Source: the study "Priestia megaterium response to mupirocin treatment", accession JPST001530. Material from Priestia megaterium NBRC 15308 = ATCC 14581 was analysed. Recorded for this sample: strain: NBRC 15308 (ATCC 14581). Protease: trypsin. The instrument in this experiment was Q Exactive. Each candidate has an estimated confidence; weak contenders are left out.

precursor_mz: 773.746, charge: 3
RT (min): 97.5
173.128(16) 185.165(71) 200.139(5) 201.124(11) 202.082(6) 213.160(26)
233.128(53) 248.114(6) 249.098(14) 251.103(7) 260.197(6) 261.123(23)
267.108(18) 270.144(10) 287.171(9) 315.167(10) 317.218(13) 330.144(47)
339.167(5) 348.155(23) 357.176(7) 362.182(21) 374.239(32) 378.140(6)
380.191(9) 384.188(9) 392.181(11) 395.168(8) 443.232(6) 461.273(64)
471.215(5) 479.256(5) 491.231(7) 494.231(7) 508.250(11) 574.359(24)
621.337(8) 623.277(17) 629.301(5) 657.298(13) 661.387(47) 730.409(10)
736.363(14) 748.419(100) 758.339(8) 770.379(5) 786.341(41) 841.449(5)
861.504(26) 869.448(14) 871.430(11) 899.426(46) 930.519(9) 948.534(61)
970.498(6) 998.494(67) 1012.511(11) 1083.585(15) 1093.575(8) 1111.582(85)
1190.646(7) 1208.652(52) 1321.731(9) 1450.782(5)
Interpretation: VLYDLQHELPYSLSSISGGLK, probability 0.99
Modified residues: none
Elemental formula: C106H167N25O33
Theoretical neutral mass: 2318.2158 Da
Share of listed intensity explained: 76%
Bonds covered: 13 of 20
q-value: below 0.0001
Source protein: Cytosol non-specific dipeptidase (pepD, A0A0B6ACQ3)
Position in protein: 235-255
Observed mass: 2318.216 Da
Peak labels:
173.128(16) [internal SL-28] 185.165(71) [a2] 200.139(5) [?] 201.124(11) [internal SL] 202.082(6) [internal SGG] 213.160(26) [b2]
233.128(53) [internal PY-28] 248.114(6) [?] 249.098(14) [internal HE-18] 251.103(7) [internal YS] 260.197(6) [y2] 261.123(23) [internal PY]
267.108(18) [internal HE] 270.144(10) [?] 287.171(9) [?] 315.167(10) [internal ISGG] 317.218(13) [y3] 330.144(47) [internal PYS-18]
339.167(5) [?] 348.155(23) [internal PYS] 357.176(7) [internal DLQ] 362.182(21) [internal HEL-18] 374.239(32) [y4] 378.140(6) [?]
380.191(9) [internal HEL] 384.188(9) [?] 392.181(11) [internal LYD] 395.168(8) [internal QHE] 443.232(6) [?] 461.273(64) [y5]
471.215(5) [?] 479.256(5) [?] 491.231(7) [?] 494.231(7) [?] 508.250(11) [internal LQHE] 574.359(24) [y6]
621.337(8) [?] 623.277(17) [?] 629.301(5) [?] 657.298(13) [?] 661.387(47) [y7] 730.409(10) [y8-18]
736.363(14) [?] 748.419(100) [y8] 758.339(8) [?] 770.379(5) [?] 786.341(41) [?] 841.449(5) [?]
861.504(26) [y9] 869.448(14) [b7] 871.430(11) [?] 899.426(46) [?] 930.519(9) [y10-18] 948.534(61) [y10]
970.498(6) [a8] 998.494(67) [b8] 1012.511(11) [?] 1083.585(15) [a9] 1093.575(8) [b9-18] 1111.582(85) [b9]
1190.646(7) [y12-18] 1208.652(52) [?] 1321.731(9) [y13] 1450.782(5) [y14]